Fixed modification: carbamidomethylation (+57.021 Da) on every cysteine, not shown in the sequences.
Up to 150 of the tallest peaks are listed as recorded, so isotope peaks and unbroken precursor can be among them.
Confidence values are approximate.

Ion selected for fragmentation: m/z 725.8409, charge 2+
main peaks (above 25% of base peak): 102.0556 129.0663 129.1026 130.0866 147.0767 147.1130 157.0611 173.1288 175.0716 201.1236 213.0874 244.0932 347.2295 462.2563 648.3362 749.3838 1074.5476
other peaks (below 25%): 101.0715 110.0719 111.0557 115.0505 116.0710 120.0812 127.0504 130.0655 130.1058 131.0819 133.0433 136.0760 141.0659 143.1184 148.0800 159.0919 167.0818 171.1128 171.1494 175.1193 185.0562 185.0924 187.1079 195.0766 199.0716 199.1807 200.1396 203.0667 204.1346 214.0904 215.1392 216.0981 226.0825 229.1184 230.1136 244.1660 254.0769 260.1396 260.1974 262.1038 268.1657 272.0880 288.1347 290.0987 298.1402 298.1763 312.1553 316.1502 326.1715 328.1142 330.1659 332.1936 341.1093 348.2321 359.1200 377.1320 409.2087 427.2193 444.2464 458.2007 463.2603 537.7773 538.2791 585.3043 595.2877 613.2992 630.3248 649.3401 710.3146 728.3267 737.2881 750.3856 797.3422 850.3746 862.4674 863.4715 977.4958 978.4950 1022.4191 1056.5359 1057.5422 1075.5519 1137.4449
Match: SSSDPDLTWN(deam)SLK (0.99)
Mods: deamidation on N10 | Error: +3.4 ppm | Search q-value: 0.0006
What each peak is: 147.1130 [y1], 260.1974 [y2], 347.2295 [y3], 462.2563 [y4], 648.3362 [y5], 749.3838 [y6], 862.4674 [y7], 977.4958 [y8], 1074.5476 [y9], 537.7773 [y9^2], 595.2877 [y10^2], 175.0716 [b2], 262.1038 [b3], 377.1320 [b4], 129.1026 [y1-H2O], 130.0866 [y1-NH3], 444.2464 [y4-H2O], 630.3248 [y5-H2O], 1056.5359 [y9-H2O], 157.0611 [b2-H2O], 244.0932 [b3-H2O], 359.1200 [b4-H2O], 147.0767 [a2], 173.1288 [internal SL-CO], 185.0562 [internal SD-H2O], 185.0924 [internal DP-CO], 201.1236 [internal SL], 203.0667 [internal SD], 213.0874 [internal DP], 215.1392 [internal LT], 229.1184 [internal DL], 260.1396 [internal TW-CO], 272.0880 [internal SSD-H2O], 288.1347 [internal TW], 290.0987 [internal SSD], 298.1402 [internal N(deam)SL-H2O], 312.1553 [internal DLT-H2O], 316.1502 [internal N(deam)SL], 326.1715 [internal PDL], 328.1142 [internal DPD], 330.1659 [internal DLT], 427.2193 [internal PDLT], 613.2992 [internal PDLTW], 728.3267 [internal PDLTWN(deam)], 159.0919 [imm. W], 130.1058 [y1-H2O M+1], 148.0800 [a2 M+1], 214.0904 [internal DP M+1], 348.2321 [y3 M+1], 463.2603 [y4 M+1], 538.2791 [y9^2 M+1], 649.3401 [y5 M+1], 750.3856 [y6 M+1], 863.4715 [y7 M+1], 978.4950 [y8 M+1], 1057.5422 [y9-H2O M+1], 1075.5519 [y9 M+1]

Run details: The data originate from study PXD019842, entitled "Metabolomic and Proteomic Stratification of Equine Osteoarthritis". Source species: Equus caballus. Recorded for this sample: material: synovial fluid; extract: native (no depletion). Protease: trypsin. The measurements were made on Q Exactive.